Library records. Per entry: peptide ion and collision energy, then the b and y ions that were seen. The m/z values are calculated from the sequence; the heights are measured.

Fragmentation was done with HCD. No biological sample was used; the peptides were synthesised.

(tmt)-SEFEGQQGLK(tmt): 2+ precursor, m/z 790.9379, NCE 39
mz: 317.20 | rel: 39.0 | ion: b1
mz: 376.28 | rel: 100.0 | ion: y1
mz: 446.24 | rel: 81.0 | ion: b2
mz: 489.36 | rel: 22.0 | ion: y2
mz: 546.38 | rel: 64.0 | ion: y3
mz: 593.31 | rel: 39.0 | ion: b3
mz: 674.44 | rel: 39.0 | ion: y4
mz: 722.36 | rel: 60.0 | ion: b4
mz: 779.38 | rel: 27.0 | ion: b5
mz: 802.50 | rel: 12.0 | ion: y5
mz: 859.52 | rel: 51.0 | ion: y6
mz: 907.44 | rel: 44.0 | ion: b6
mz: 988.56 | rel: 19.0 | ion: y7
mz: 1035.49 | rel: 32.0 | ion: b7
mz: 1092.52 | rel: 27.0 | ion: b8
mz: 1135.63 | rel: 20.0 | ion: y8
mz: 1205.60 | rel: 20.0 | ion: b9
mz: 1264.67 | rel: 11.0 | ion: y9

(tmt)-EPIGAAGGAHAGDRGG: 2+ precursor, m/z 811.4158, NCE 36
mz: 289.16 | rel: 30.0 | ion: y3
mz: 359.21 | rel: 100.0 | ion: b1
mz: 456.27 | rel: 9.0 | ion: b2
mz: 461.21 | rel: 4.0 | ion: y5
mz: 527.24 | rel: 5.0 | ion: y13++
mz: 532.25 | rel: 5.0 | ion: y6
mz: 545.80 | rel: 8.0 | ion: b10++
mz: 569.35 | rel: 10.0 | ion: b3
mz: 581.31 | rel: 4.0 | ion: b11++
mz: 583.79 | rel: 2.0 | ion: y14++
mz: 609.83 | rel: 2.0 | ion: b12++
mz: 626.37 | rel: 6.0 | ion: b4
mz: 632.31 | rel: 13.0 | ion: y15++
mz: 667.34 | rel: 4.0 | ion: b13++
mz: 669.31 | rel: 5.0 | ion: y7
mz: 697.41 | rel: 9.0 | ion: b5
mz: 740.34 | rel: 3.0 | ion: y8
mz: 745.39 | rel: 5.0 | ion: b14++
mz: 768.45 | rel: 6.0 | ion: b6
mz: 797.36 | rel: 4.0 | ion: y9
mz: 825.47 | rel: 2.0 | ion: b7
mz: 854.39 | rel: 12.0 | ion: y10
mz: 882.49 | rel: 5.0 | ion: b8
mz: 925.42 | rel: 12.0 | ion: y11
mz: 953.53 | rel: 10.0 | ion: b9
mz: 996.46 | rel: 5.0 | ion: y12
mz: 1053.48 | rel: 23.0 | ion: y13
mz: 1090.58 | rel: 3.0 | ion: b10
mz: 1166.57 | rel: 4.0 | ion: y14
mz: 1263.62 | rel: 79.0 | ion: y15
mz: 1333.67 | rel: 5.0 | ion: b13

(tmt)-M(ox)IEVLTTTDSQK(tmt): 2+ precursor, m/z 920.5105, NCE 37
mz: 376.28 | rel: 52.8 | ion: y1
mz: 377.21 | rel: 30.2 | ion: b1
mz: 490.29 | rel: 7.6 | ion: b2
mz: 504.33 | rel: 18.9 | ion: y2
mz: 591.37 | rel: 100.0 | ion: y3
mz: 619.33 | rel: 22.6 | ion: b3
mz: 706.39 | rel: 18.9 | ion: y4
mz: 718.40 | rel: 13.2 | ion: b4
mz: 807.44 | rel: 28.3 | ion: y5
mz: 831.48 | rel: 9.4 | ion: b5
mz: 908.49 | rel: 32.1 | ion: y6
mz: 932.53 | rel: 1.9 | ion: b6
mz: 1009.54 | rel: 45.3 | ion: y7
mz: 1122.62 | rel: 37.7 | ion: y8
mz: 1221.69 | rel: 18.9 | ion: y9
mz: 1350.73 | rel: 18.9 | ion: y10
mz: 1463.82 | rel: 9.4 | ion: y11

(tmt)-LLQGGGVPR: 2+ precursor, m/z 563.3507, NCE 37
mz: 175.12 | rel: 30.0 | ion: y1
mz: 243.15 | rel: 3.0 | ion: y5++
mz: 272.17 | rel: 35.0 | ion: y2
mz: 343.25 | rel: 70.0 | ion: b1
mz: 428.26 | rel: 4.0 | ion: y4
mz: 456.34 | rel: 36.0 | ion: b2
mz: 485.28 | rel: 8.0 | ion: y5
mz: 542.30 | rel: 31.0 | ion: y6
mz: 584.40 | rel: 24.0 | ion: b3
mz: 641.42 | rel: 8.0 | ion: b4
mz: 670.36 | rel: 35.0 | ion: y7
mz: 698.44 | rel: 12.0 | ion: b5
mz: 755.46 | rel: 100.0 | ion: b6
mz: 783.45 | rel: 70.0 | ion: y8
mz: 854.53 | rel: 54.0 | ion: b7

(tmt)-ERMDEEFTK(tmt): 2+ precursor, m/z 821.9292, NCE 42
mz: 359.21 | rel: 31.0 | ion: b1
mz: 376.28 | rel: 48.0 | ion: y1
mz: 477.32 | rel: 28.0 | ion: y2
mz: 515.31 | rel: 23.0 | ion: b2
mz: 624.39 | rel: 21.0 | ion: y3
mz: 761.38 | rel: 100.0 | ion: b4
mz: 882.48 | rel: 20.0 | ion: y5
mz: 890.42 | rel: 12.0 | ion: b5
mz: 1019.47 | rel: 18.0 | ion: b6
mz: 1128.54 | rel: 11.0 | ion: y7

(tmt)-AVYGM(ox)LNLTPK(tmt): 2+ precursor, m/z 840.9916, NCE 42
mz: 301.21 | rel: 82.0 | ion: b1
mz: 376.28 | rel: 24.0 | ion: y1
mz: 400.28 | rel: 52.0 | ion: b2
mz: 473.33 | rel: 100.0 | ion: y2
mz: 563.34 | rel: 16.0 | ion: b3
mz: 574.38 | rel: 10.0 | ion: y3
mz: 620.36 | rel: 19.0 | ion: b4
mz: 687.46 | rel: 3.0 | ion: y4
mz: 767.40 | rel: 3.0 | ion: b5
mz: 801.50 | rel: 2.0 | ion: y5
mz: 880.48 | rel: 1.0 | ion: b6
mz: 914.59 | rel: 1.0 | ion: y6
mz: 994.52 | rel: 2.0 | ion: b7

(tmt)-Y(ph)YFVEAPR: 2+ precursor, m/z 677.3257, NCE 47
mz: 175.12 | rel: 98.0 | ion: y1
mz: 272.17 | rel: 69.0 | ion: y2
mz: 343.21 | rel: 74.0 | ion: y3
mz: 472.25 | rel: 19.0 | ion: y4
mz: 473.20 | rel: 89.0 | ion: b1
mz: 571.32 | rel: 10.0 | ion: y5
mz: 636.26 | rel: 100.0 | ion: b2
mz: 718.39 | rel: 9.0 | ion: y6
mz: 783.33 | rel: 99.0 | ion: b3
mz: 881.45 | rel: 9.0 | ion: y7
mz: 882.40 | rel: 32.0 | ion: b4
mz: 1011.44 | rel: 16.0 | ion: b5

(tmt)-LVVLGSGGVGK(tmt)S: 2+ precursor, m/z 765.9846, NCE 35
mz: 343.25 | rel: 83.0 | ion: b1
mz: 442.32 | rel: 100.0 | ion: b2
mz: 463.31 | rel: 8.0 | ion: y2
mz: 520.33 | rel: 33.0 | ion: y3
mz: 541.39 | rel: 83.0 | ion: b3
mz: 619.40 | rel: 5.0 | ion: y4
mz: 654.48 | rel: 37.0 | ion: b4
mz: 676.42 | rel: 10.0 | ion: y5
mz: 711.50 | rel: 17.0 | ion: b5
mz: 713.46 | rel: 16.0 | ion: b11++
mz: 733.44 | rel: 19.0 | ion: y6
mz: 798.53 | rel: 9.0 | ion: b6
mz: 820.47 | rel: 24.0 | ion: y7
mz: 855.55 | rel: 6.0 | ion: b7
mz: 877.49 | rel: 64.0 | ion: y8
mz: 912.57 | rel: 8.0 | ion: b8
mz: 990.58 | rel: 43.0 | ion: y9
mz: 1011.64 | rel: 9.0 | ion: b9
mz: 1089.65 | rel: 28.0 | ion: y10
mz: 1188.71 | rel: 20.0 | ion: y11

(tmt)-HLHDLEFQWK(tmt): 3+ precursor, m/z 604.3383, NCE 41
mz: 309.19 | rel: 17.0 | ion: b3++
mz: 366.70 | rel: 100.0 | ion: b4++
mz: 367.23 | rel: 29.0 | ion: b1
mz: 376.28 | rel: 38.0 | ion: y1
mz: 423.25 | rel: 9.0 | ion: b5++
mz: 480.31 | rel: 41.0 | ion: b2
mz: 487.77 | rel: 9.0 | ion: b6++
mz: 562.36 | rel: 31.0 | ion: y2
mz: 617.37 | rel: 5.0 | ion: b3
mz: 690.41 | rel: 8.0 | ion: y3
mz: 732.40 | rel: 16.0 | ion: b4
mz: 837.48 | rel: 7.0 | ion: y4
mz: 845.48 | rel: 2.0 | ion: b5
mz: 966.52 | rel: 3.0 | ion: y5
mz: 974.53 | rel: 3.0 | ion: b6

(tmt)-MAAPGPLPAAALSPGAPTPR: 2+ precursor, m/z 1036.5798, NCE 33
mz: 175.12 | rel: 1.0 | ion: y1
mz: 272.17 | rel: 3.0 | ion: y2
mz: 361.21 | rel: 20.0 | ion: b1
mz: 432.25 | rel: 49.0 | ion: b2
mz: 470.27 | rel: 5.0 | ion: y4
mz: 503.28 | rel: 100.0 | ion: b3
mz: 600.34 | rel: 3.0 | ion: b4
mz: 603.34 | rel: 2.0 | ion: y13++
mz: 657.36 | rel: 7.0 | ion: b5
mz: 695.38 | rel: 8.0 | ion: y7
mz: 782.42 | rel: 5.0 | ion: y8
mz: 785.44 | rel: 14.0 | ion: y17++
mz: 820.96 | rel: 3.0 | ion: y18++
mz: 867.50 | rel: 8.0 | ion: b7
mz: 895.50 | rel: 2.0 | ion: y9
mz: 966.54 | rel: 3.0 | ion: y10
mz: 1037.57 | rel: 13.0 | ion: y11
mz: 1205.66 | rel: 13.0 | ion: y13
mz: 1290.74 | rel: 1.0 | ion: b12
mz: 1377.78 | rel: 2.0 | ion: b13
mz: 1415.80 | rel: 3.0 | ion: y15
mz: 1472.82 | rel: 2.0 | ion: y16
mz: 1569.87 | rel: 17.0 | ion: y17
mz: 1640.91 | rel: 2.0 | ion: y18
mz: 1711.95 | rel: 1.0 | ion: y19

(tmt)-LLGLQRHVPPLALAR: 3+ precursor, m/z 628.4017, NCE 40
mz: 175.12 | rel: 88.0 | ion: y1
mz: 246.16 | rel: 5.0 | ion: y2
mz: 320.71 | rel: 6.0 | ion: y6++
mz: 343.25 | rel: 37.0 | ion: b1
mz: 369.24 | rel: 7.0 | ion: y7++
mz: 430.28 | rel: 12.0 | ion: y4
mz: 455.81 | rel: 26.0 | ion: b6++
mz: 456.34 | rel: 14.0 | ion: b2
mz: 487.30 | rel: 8.0 | ion: y9++
mz: 513.36 | rel: 26.0 | ion: b3
mz: 524.33 | rel: 19.0 | ion: b7++
mz: 543.36 | rel: 4.0 | ion: y5
mz: 565.35 | rel: 8.0 | ion: y10++
mz: 573.87 | rel: 33.0 | ion: b8++
mz: 622.40 | rel: 16.0 | ion: b9++
mz: 626.44 | rel: 22.0 | ion: b4
mz: 629.38 | rel: 5.0 | ion: y11++
mz: 640.41 | rel: 19.0 | ion: y6
mz: 670.92 | rel: 4.0 | ion: b10++
mz: 714.43 | rel: 11.0 | ion: y13++
mz: 727.46 | rel: 18.0 | ion: b11++
mz: 737.47 | rel: 100.0 | ion: y7
mz: 754.50 | rel: 13.0 | ion: b5
mz: 762.98 | rel: 19.0 | ion: b12++
mz: 770.98 | rel: 12.0 | ion: y14++
mz: 819.52 | rel: 6.0 | ion: b13++
mz: 836.54 | rel: 22.0 | ion: y8
mz: 910.60 | rel: 8.0 | ion: b6
mz: 973.59 | rel: 31.0 | ion: y9
mz: 1146.73 | rel: 8.0 | ion: b8

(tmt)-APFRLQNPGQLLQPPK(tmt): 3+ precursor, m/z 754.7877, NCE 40
mz: 237.17 | rel: 9.0 | ion: y2++
mz: 285.69 | rel: 10.0 | ion: y3++
mz: 301.21 | rel: 31.0 | ion: b1
mz: 351.22 | rel: 5.0 | ion: b4++
mz: 376.28 | rel: 89.0 | ion: y1
mz: 407.76 | rel: 2.0 | ion: b5++
mz: 471.79 | rel: 5.0 | ion: b6++
mz: 473.33 | rel: 87.0 | ion: y2
mz: 528.81 | rel: 15.0 | ion: b7++
mz: 545.33 | rel: 4.0 | ion: b3
mz: 570.38 | rel: 96.0 | ion: y3
mz: 577.34 | rel: 5.0 | ion: b8++
mz: 605.85 | rel: 21.0 | ion: b9++
mz: 669.88 | rel: 100.0 | ion: b10++
mz: 698.44 | rel: 5.0 | ion: y4
mz: 701.43 | rel: 3.0 | ion: b4
mz: 726.42 | rel: 41.0 | ion: b11++
mz: 782.96 | rel: 17.0 | ion: b12++
mz: 811.52 | rel: 3.0 | ion: y5
mz: 814.51 | rel: 2.0 | ion: b5
mz: 846.99 | rel: 9.0 | ion: b13++
mz: 924.61 | rel: 2.0 | ion: y6
mz: 942.57 | rel: 5.0 | ion: b6
mz: 981.58 | rel: 3.0 | ion: y15++
mz: 1056.62 | rel: 14.0 | ion: b7
mz: 1206.74 | rel: 1.0 | ion: y9
mz: 1210.69 | rel: 9.0 | ion: b9
mz: 1338.75 | rel: 9.0 | ion: b10
mz: 1451.83 | rel: 4.0 | ion: b11
mz: 1564.92 | rel: 4.0 | ion: b12
mz: 1692.97 | rel: 3.0 | ion: b13

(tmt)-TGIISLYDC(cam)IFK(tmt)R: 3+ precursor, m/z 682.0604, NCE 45
mz: 175.12 | rel: 61.0 | ion: y1
mz: 266.69 | rel: 2.0 | ion: y2++
mz: 331.22 | rel: 23.0 | ion: b1
mz: 340.23 | rel: 2.0 | ion: y3++
mz: 388.24 | rel: 67.0 | ion: b2
mz: 396.77 | rel: 3.0 | ion: y4++
mz: 476.78 | rel: 32.0 | ion: y5++
mz: 501.32 | rel: 100.0 | ion: b3
mz: 532.38 | rel: 5.0 | ion: y2
mz: 614.41 | rel: 51.0 | ion: b4
mz: 615.83 | rel: 3.0 | ion: y7++
mz: 679.45 | rel: 7.0 | ion: y3
mz: 701.44 | rel: 55.0 | ion: b5
mz: 715.89 | rel: 3.0 | ion: y9++
mz: 772.43 | rel: 3.0 | ion: y10++
mz: 792.53 | rel: 4.0 | ion: y4
mz: 814.52 | rel: 18.0 | ion: b6
mz: 935.53 | rel: 10.0 | ion: b12++
mz: 952.56 | rel: 23.0 | ion: y5
mz: 977.59 | rel: 4.0 | ion: b7
mz: 1067.59 | rel: 8.0 | ion: y6
mz: 1092.61 | rel: 15.0 | ion: b8
mz: 1230.65 | rel: 14.0 | ion: y7
mz: 1252.64 | rel: 4.0 | ion: b9
mz: 1343.73 | rel: 5.0 | ion: y8
mz: 1430.77 | rel: 10.0 | ion: y9
mz: 1543.85 | rel: 4.0 | ion: y10

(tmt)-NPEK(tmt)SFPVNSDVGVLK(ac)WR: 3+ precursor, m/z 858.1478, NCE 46
mz: 175.12 | rel: 57.0 | ion: y1
mz: 344.21 | rel: 100.0 | ion: b1
mz: 361.20 | rel: 19.0 | ion: y2
mz: 441.27 | rel: 9.0 | ion: b2
mz: 464.29 | rel: 15.0 | ion: b4++
mz: 507.80 | rel: 29.0 | ion: b5++
mz: 531.30 | rel: 13.0 | ion: y3
mz: 570.31 | rel: 22.0 | ion: b3
mz: 581.34 | rel: 32.0 | ion: b6++
mz: 644.39 | rel: 13.0 | ion: y4
mz: 679.40 | rel: 3.0 | ion: b8++
mz: 736.42 | rel: 3.0 | ion: b9++
mz: 743.46 | rel: 8.0 | ion: y5
mz: 800.48 | rel: 17.0 | ion: y6
mz: 837.45 | rel: 17.0 | ion: b11++
mz: 899.55 | rel: 48.0 | ion: y7
mz: 915.49 | rel: 4.0 | ion: b13++
mz: 927.57 | rel: 4.0 | ion: b4
mz: 1014.57 | rel: 11.0 | ion: y8
mz: 1101.61 | rel: 6.0 | ion: y9
mz: 1215.65 | rel: 6.0 | ion: y10
mz: 1411.77 | rel: 11.0 | ion: y12